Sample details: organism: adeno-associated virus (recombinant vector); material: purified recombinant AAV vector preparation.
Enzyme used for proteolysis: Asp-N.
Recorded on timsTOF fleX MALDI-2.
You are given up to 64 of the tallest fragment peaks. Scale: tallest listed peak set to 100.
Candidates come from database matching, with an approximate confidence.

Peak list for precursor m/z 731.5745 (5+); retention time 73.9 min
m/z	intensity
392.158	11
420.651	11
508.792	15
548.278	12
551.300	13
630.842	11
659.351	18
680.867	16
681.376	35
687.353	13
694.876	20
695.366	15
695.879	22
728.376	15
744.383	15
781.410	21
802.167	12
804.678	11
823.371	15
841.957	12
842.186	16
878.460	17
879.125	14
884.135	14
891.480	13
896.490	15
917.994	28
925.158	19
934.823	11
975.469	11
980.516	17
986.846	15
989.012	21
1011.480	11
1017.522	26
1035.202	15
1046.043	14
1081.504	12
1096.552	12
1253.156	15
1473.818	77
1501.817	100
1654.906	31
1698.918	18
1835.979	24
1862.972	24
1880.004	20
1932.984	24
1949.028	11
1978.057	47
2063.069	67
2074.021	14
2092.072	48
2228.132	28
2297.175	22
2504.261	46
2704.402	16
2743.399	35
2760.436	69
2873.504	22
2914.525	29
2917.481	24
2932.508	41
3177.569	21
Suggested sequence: DRVITTSTRTWALPTYNNHLYKQISSASTGASN (prob. 0.90)
Formula: C158H249N47O53
Precursor mass error: +3.5 ppm
Share of listed intensity explained: 36%
Bonds covered: 10 of 32
Peak assignments: 392.158 -> int. YNN, 659.351 -> b11^2, 694.876 -> b12^2, 841.957 -> b15-NH3^2, 980.516 -> b17-NH3^2, 989.012 -> b17^2, 1046.043 -> b18^2, 1473.818 -> a13, 1501.817 -> b13, 1862.972 -> b16, 2074.021 -> b18-NH3, 2228.132 -> b19, 2504.261 -> b21, 2743.399 -> b23-NH3, 2760.436 -> b23, 2873.504 -> b24